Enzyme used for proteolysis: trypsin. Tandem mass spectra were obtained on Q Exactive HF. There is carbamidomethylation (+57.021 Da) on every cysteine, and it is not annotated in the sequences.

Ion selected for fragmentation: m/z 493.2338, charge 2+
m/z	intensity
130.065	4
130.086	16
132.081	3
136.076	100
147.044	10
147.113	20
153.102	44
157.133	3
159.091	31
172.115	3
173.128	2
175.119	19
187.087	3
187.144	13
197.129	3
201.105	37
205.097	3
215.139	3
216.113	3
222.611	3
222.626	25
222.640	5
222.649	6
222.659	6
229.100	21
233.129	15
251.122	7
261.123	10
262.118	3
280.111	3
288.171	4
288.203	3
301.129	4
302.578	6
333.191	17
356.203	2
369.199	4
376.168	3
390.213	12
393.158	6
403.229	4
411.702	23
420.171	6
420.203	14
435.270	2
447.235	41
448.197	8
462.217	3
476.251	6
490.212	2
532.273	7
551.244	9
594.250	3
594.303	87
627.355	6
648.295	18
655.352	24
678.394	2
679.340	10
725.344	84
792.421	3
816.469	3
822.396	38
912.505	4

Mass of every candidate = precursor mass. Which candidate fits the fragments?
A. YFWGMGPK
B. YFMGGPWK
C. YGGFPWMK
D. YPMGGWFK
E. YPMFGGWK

Chosen: E (YPMFGGWK).

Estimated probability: 99%
Assignments: 130.086 y1-NH3, 136.076 immonium Y, 147.113 y1, 159.091 immonium W, 201.105 internal-PM-CO, 205.097 internal-FG, 229.100 internal-PM, 233.129 a2, 261.123 b2, 262.118 internal-FGG, 301.129 internal-GGW, 333.191 y2, 376.168 internal-PMF, 390.213 y3, 393.158 internal-MFGG, 411.702 y7 2+, 447.235 y4, 448.197 internal-FGGW, 490.212 internal-PMFGG, 594.303 y5, 725.344 y6, 822.396 y7